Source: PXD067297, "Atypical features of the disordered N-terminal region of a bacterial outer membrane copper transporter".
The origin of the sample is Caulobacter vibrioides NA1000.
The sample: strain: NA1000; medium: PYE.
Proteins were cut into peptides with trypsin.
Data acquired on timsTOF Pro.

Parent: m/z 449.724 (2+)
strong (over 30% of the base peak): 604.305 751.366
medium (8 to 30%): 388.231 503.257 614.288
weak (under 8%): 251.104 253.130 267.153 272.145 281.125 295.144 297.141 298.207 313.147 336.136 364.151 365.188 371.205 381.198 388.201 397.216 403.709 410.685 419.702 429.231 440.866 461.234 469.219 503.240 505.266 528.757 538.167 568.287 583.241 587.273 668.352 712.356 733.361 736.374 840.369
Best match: FFTDVNR (almost certain, 99%)
Mods: none; Monoisotopic mass: 897.4345 Da; Backbone bonds with an ion: 4 of 6; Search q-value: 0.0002; Precursor neutral mass: 897.433 Da; Order not fixed by the main ion series: V5-R7
Ions assigned: 388.23 y3; 503.26 y4; 604.31 y5; 751.37 y6; 295.14 b2; 371.21 y3-NH3; 587.27 y5-NH3; 733.36 y6-H2O; 267.15 a2; 364.15 internal FTD